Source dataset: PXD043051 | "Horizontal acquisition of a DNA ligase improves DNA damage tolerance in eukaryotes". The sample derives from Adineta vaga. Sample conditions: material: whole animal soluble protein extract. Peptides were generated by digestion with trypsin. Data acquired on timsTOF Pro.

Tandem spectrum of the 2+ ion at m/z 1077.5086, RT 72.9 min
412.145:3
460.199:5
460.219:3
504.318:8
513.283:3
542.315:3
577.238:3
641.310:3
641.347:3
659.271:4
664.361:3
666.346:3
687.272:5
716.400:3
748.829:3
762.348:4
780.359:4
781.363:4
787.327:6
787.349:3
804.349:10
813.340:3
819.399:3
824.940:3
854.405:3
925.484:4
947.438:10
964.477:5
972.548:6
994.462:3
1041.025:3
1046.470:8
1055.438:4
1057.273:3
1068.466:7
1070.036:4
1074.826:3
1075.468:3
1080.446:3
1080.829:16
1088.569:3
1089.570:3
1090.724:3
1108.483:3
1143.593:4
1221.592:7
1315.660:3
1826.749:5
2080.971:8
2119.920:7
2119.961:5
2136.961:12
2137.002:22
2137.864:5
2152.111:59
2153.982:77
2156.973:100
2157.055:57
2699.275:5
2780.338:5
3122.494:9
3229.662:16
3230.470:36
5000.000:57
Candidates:
#1 EDGQFQVELNNTDC(cam)PLFK | 90%
PTMs: carbamidomethylation on C14
Theoretical neutral mass: 2152.9735 Da
Cleavages seen: 5 of 17
From protein: GMP synthase (glutamine-hydrolyzing) (EDS130_LOCUS23205, A0A814TMQ1)
Location: 111-128
Order not shown by the fragments: E1-V7, N11-C14, P15-K18
Peak identities: 412.145 (b4-H2O), 504.318 (y4), 687.272 (b6-H2O), 762.348 (y6-NH3), 787.327 (b7-NH3), 804.349 (b7), 854.405 (y14-NH3^2), 994.462 (y8), 1046.470 (b9), 1221.592 (y10), 2153.982 (parent)